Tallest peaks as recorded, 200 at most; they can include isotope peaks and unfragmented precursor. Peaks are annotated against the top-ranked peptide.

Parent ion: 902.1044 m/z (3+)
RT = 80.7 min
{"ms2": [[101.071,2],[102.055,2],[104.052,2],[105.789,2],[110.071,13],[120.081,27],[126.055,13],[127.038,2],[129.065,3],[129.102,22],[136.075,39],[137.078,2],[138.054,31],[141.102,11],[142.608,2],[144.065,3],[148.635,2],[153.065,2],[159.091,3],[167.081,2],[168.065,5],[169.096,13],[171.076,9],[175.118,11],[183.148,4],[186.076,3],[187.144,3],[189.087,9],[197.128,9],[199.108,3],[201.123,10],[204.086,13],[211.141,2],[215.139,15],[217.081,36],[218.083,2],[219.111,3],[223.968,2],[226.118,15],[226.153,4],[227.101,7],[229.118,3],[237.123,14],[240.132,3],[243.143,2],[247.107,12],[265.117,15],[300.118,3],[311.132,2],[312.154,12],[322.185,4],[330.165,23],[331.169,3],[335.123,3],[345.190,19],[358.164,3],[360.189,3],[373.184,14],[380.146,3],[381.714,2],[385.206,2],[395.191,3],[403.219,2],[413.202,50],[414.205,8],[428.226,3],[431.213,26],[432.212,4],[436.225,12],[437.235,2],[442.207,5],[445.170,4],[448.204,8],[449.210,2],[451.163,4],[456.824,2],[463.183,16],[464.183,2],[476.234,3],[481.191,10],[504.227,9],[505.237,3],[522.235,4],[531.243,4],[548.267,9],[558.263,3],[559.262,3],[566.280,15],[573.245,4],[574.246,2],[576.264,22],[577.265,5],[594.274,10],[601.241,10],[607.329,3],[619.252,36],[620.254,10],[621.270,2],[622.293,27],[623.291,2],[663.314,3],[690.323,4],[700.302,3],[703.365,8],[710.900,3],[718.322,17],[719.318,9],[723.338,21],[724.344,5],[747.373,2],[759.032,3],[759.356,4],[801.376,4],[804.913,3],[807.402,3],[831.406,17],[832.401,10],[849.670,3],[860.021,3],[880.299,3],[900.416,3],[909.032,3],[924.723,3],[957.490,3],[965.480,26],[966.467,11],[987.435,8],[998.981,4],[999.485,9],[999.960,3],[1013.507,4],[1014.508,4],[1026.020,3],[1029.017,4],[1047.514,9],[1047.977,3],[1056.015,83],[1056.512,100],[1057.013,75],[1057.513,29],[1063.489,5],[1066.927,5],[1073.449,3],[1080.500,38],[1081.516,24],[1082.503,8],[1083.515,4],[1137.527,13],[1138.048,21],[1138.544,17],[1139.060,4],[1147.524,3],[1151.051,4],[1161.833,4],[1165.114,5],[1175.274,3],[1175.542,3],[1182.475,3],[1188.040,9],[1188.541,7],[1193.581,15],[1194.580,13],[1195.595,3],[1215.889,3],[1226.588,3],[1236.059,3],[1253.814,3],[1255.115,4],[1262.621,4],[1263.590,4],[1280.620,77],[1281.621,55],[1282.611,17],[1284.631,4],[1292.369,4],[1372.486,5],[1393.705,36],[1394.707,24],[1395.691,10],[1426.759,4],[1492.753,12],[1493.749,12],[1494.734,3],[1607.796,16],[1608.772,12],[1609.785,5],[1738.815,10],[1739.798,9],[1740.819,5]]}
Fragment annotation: Imm-E at 102.06, Imm-M at 104.05, Imm-F at 120.08, Imm-Y at 136.08, Imm-Y isotope at 137.08, a2 at 189.09, b2 at 217.08, b2 isotope at 218.08, internal PAG at 226.12, b3-H2O at 312.15, b3 at 330.17, b3 isotope at 331.17, internal PAGF at 373.18, a4 at 403.22, b4-H2O at 413.20, b4-H2O isotope at 414.21, b4 at 431.21, internal GFMD at 451.16, internal PAGFM at 504.23, a5 at 566.28, b5-H2O at 576.26, b5-H2O isotope at 577.27, b5 at 594.27, internal PAGFMD at 619.25, internal PAGFMD isotope at 620.25, b8-H2O at 801.38, b9 at 966.47, y18-NH3 2+ at 998.98, y18-NH3 2+ isotope at 999.49, b19 2+ at 1013.51, y19-NH3 2+ at 1047.51, y19 2+ at 1056.02, y19 2+ isotope at 1056.51, y19 2+ 2nd isotope at 1057.01, y19 2+ 3rd isotope at 1057.51, y9-NH3 at 1063.49, y11-H2O at 1262.62, y11 at 1280.62, y11 isotope at 1281.62, y12 at 1393.71, y12 isotope at 1394.71, y14 at 1607.80
Possible sequences: {"TDITYPAGFMDVISIDKTGEN[Deamidated]FRL": "90%"}
Modifications: deamidation on N21
Calculated mass: 2703.3102 Da
Precursor error: -7.0 ppm
Matched intensity: 48%
Cleavages seen: 9 of 23
Protein: Small ribosomal subunit protein eS4, X isoform (RPS4X, P62701)
Position in protein: 78-101
Protein's organism: Homo sapiens
Residues whose order the peaks leave open: T1-D2, P6-F9, D11-V12, S14-G19, E20-L24

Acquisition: Sample from Homo sapiens. The sample: extract: diGly (K-epsilon-GG) ubiquitin remnant enrichment; method: triplex SILAC (light/medium/heavy), basic reversed-phase fractionation, Q Exactive; silac mix: light lenalidomide 1 uM, medium lenalidomide 0.1 uM, heavy DMSO; fraction: 8. Fragmentation technique: HCD.